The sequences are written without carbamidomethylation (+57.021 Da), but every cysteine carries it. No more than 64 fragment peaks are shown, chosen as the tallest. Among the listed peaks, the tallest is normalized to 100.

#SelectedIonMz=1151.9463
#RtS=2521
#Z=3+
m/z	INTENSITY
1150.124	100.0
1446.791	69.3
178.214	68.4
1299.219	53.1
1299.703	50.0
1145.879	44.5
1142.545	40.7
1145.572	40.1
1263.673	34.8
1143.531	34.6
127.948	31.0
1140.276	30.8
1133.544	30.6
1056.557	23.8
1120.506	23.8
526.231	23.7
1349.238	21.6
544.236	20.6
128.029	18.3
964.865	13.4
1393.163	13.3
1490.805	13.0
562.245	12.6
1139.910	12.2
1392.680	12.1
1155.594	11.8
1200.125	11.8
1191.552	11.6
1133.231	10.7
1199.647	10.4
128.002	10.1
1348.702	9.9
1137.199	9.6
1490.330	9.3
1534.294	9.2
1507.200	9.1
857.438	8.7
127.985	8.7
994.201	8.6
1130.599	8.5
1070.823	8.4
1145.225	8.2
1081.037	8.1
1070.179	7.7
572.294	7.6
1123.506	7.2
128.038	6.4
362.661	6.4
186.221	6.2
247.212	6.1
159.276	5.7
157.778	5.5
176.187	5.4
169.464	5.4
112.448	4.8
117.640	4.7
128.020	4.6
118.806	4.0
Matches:
#1 GGATTSSPVVAQVPAAFYM[+15.9949]QSVHLPGKPQTLAVK	0.55
Peak annotations:
  544.236 b7-H2O
  562.245 b7
  857.438 b10
  1056.557 b12
  1130.599 parent-CH4SO 3+
  1143.531 b23-NH3 2+
  1150.124 y21 2+
  1155.594 b13
  1199.647 y22 2+
  1263.673 y23 2+
  1299.219 y24 2+
  1299.703 y24 2+ isotope
  1348.702 y25 2+
  1446.791 y27 2+
  1490.330 y28 2+

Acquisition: Recorded for this sample: run type: standard; material: synthetic tryptic peptide pool. Instrument: Orbitrap Fusion ETD; fragmentation: HCD. The sample consists of synthetic peptides.